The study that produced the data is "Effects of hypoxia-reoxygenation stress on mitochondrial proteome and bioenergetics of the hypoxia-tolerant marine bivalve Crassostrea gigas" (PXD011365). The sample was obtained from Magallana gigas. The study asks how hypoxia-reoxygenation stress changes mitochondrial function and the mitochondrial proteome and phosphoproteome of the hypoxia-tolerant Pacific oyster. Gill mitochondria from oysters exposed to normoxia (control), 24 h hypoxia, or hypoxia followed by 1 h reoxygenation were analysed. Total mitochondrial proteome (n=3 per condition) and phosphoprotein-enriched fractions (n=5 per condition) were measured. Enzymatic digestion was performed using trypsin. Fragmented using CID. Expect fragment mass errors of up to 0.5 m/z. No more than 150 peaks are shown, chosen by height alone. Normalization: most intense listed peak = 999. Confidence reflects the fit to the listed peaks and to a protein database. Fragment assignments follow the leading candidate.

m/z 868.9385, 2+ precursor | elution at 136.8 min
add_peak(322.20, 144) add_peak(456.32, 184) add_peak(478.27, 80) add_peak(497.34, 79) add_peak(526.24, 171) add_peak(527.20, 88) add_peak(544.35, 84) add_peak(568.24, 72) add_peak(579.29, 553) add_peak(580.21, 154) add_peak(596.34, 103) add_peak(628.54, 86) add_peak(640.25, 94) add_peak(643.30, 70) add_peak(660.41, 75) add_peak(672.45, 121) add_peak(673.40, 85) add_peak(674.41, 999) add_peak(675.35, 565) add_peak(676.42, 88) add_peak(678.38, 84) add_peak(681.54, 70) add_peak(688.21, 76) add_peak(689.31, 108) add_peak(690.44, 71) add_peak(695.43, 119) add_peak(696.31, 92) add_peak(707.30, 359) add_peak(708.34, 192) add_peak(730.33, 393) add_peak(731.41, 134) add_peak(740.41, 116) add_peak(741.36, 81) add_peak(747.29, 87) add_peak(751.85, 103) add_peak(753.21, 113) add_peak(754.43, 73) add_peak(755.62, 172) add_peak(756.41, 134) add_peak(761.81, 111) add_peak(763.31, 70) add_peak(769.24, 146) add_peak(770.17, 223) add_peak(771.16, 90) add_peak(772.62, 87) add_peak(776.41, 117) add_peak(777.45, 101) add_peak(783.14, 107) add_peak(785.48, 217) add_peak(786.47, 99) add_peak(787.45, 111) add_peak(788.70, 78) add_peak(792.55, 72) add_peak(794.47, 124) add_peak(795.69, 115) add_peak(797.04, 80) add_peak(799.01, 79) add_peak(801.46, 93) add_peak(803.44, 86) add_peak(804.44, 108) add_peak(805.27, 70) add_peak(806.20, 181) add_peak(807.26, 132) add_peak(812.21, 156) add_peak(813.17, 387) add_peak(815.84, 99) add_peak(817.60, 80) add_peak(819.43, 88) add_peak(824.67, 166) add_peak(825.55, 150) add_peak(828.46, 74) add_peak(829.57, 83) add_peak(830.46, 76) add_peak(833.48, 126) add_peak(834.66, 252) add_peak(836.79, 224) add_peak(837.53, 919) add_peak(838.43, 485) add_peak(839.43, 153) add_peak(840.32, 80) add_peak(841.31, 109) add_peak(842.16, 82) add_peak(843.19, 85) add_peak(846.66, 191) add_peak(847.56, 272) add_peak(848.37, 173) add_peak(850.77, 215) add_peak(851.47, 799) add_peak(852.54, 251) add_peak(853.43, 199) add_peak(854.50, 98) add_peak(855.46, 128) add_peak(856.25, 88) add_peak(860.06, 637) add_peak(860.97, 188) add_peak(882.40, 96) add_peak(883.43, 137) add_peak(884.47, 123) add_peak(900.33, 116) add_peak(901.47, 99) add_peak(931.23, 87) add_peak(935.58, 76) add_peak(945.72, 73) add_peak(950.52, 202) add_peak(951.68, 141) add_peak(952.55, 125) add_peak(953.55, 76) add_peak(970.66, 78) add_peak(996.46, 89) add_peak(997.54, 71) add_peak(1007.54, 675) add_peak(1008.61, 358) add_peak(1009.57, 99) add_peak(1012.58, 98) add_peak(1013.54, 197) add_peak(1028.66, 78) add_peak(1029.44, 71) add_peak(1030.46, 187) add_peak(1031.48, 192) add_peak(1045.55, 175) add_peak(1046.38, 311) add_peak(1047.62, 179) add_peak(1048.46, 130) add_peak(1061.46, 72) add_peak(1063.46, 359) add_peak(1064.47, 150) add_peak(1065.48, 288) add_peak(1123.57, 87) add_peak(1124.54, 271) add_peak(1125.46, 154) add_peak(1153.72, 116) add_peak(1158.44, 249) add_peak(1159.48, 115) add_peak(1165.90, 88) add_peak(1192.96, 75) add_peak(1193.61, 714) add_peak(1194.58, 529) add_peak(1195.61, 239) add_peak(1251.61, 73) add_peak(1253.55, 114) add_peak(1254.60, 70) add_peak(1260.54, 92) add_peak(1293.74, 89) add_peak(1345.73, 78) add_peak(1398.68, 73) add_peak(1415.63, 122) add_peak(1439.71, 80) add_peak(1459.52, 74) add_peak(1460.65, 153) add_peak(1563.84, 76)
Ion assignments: 322.20 -> y2, 478.27 -> y4, 526.24 -> b5-H2O, 544.35 -> b5, 674.41 -> y6, 675.35 -> y6 M+1, 730.33 -> b6, 731.41 -> b6 M+1, 837.53 -> y7, 838.43 -> y7 M+1, 860.06 -> parent-H2O 2+, 882.40 -> b8-H2O, 883.43 -> b8-NH3, 900.33 -> b8, 950.52 -> y8, 951.68 -> y8 M+1, 1007.54 -> y9, 1008.61 -> y9 M+1, 1063.46 -> b9, 1064.47 -> b9 M+1, 1193.61 -> y10, 1194.58 -> y10 M+1, 1398.68 -> b13-NH3, 1415.63 -> b13
Proposed sequence: NENSVWGLYPVGVFR
Confidence: 99%
Modified residues: none; Elemental formula: C81H117N21O22; Explained intensity: 33%; Backbone bonds with an ion: 7 of 14; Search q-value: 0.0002; Observed mass: 1735.862 Da